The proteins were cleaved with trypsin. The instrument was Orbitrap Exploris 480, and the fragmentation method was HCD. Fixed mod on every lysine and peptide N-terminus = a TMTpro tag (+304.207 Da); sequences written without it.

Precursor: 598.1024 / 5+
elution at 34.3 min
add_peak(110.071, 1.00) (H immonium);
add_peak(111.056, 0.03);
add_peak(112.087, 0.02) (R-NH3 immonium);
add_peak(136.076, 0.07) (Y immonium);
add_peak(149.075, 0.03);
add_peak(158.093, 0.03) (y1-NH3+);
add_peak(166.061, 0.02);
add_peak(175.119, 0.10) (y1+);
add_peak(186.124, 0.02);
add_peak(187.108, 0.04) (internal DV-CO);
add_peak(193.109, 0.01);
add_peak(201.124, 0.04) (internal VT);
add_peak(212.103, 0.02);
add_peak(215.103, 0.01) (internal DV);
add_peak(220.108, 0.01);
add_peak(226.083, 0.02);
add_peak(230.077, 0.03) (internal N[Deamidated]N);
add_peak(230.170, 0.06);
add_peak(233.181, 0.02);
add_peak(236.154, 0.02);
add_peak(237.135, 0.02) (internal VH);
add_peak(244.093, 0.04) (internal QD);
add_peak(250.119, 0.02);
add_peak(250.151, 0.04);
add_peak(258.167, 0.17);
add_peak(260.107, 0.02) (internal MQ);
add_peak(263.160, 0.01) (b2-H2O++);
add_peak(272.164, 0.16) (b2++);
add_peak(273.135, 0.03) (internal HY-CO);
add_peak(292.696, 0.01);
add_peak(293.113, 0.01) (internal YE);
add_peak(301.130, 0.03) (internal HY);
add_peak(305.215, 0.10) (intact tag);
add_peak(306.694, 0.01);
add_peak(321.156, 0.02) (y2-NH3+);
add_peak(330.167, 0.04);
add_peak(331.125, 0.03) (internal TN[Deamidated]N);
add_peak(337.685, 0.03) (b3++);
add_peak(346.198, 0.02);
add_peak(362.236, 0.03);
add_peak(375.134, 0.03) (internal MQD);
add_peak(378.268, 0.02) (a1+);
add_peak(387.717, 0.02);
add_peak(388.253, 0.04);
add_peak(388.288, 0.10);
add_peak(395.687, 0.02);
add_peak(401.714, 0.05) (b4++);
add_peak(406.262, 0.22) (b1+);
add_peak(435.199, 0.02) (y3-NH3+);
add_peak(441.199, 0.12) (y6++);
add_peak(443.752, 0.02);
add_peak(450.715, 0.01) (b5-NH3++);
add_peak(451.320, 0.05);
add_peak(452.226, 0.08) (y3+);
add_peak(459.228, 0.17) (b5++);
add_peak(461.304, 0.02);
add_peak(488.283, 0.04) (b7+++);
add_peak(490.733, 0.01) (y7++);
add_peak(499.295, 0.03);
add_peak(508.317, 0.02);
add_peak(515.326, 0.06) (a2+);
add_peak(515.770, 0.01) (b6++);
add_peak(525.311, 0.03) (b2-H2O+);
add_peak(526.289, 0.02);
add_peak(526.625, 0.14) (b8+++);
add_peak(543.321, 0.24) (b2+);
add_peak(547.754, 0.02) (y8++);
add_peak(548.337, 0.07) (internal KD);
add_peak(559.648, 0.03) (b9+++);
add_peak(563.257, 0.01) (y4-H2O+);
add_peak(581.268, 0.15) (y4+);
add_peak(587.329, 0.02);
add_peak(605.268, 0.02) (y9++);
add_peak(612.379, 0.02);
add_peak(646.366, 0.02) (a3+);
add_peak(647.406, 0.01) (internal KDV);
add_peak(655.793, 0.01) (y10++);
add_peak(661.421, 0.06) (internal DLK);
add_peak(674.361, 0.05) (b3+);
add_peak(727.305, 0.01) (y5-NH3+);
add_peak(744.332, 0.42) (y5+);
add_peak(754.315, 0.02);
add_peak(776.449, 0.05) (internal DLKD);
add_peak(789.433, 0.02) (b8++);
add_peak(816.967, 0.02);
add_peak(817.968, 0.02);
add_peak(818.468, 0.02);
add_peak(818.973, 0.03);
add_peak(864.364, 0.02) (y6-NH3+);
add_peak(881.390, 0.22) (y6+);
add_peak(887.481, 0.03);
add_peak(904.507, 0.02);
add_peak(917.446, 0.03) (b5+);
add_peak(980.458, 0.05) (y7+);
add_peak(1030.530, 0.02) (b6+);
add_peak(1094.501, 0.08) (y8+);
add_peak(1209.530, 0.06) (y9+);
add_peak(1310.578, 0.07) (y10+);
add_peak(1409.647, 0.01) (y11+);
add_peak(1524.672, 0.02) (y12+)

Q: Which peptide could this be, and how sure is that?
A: THMQDLKDVTN[Deamidated]NVHYENYR, 0.98

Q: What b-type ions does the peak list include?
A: b1, b2, b3, b4, b5, b6, b7, b8 and b9.